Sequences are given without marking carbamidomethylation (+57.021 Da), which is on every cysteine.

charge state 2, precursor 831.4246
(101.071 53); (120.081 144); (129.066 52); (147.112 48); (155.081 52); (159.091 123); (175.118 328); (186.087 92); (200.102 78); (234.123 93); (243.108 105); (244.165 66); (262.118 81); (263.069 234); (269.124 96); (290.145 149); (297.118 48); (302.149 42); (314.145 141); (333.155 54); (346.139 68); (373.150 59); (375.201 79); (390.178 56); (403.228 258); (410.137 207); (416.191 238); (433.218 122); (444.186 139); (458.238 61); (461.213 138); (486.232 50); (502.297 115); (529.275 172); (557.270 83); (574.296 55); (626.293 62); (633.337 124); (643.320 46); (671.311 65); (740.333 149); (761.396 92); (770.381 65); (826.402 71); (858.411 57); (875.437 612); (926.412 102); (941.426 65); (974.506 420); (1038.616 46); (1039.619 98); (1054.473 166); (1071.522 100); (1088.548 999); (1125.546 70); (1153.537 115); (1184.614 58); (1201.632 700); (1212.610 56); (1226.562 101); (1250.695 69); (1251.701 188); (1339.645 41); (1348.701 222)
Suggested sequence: AGANFLNVNQMVIDR 99%
Modified residues: none | Chemical formula: C71H116N22O22S | Precursor error: -0.5 ppm | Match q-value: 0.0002
Matched peaks: a2 101.07, F immonium 120.08, b2 129.07, y1 175.12, int AN 186.09, b3 200.10, int NF-CO 234.12, int NQ 243.11, int NF 262.12, y2 290.15, b4-NH3 297.12, b4 314.15, int ANF 333.16, int NFL 375.20, int GANF 390.18, y3 403.23, a5 433.22, b5-NH3 444.19, b5 461.21, y4 502.30, b6-NH3 557.27, b6 574.30, y5 633.34, b7-NH3 671.31, y6 761.40, b8-NH3 770.38, y7-NH3 858.41, y7 875.44, y8 974.51, y9-NH3 1071.52, y9 1088.55, y10-NH3 1184.61, y10 1201.63, y11 1348.70

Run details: The sample: organism: microbial mat metagenome (Epsilon- and Gammaproteobacteria); material: filamentous microbial biofilm; setting: shallow-water marine gas vent, about 3 m depth; extract: total protein, Laemmli buffer and urea, in-gel trypsin digest; method: label-free nanoLC-MS/MS, C18, Q Exactive HF, data-dependent acquisition. Digested with trypsin.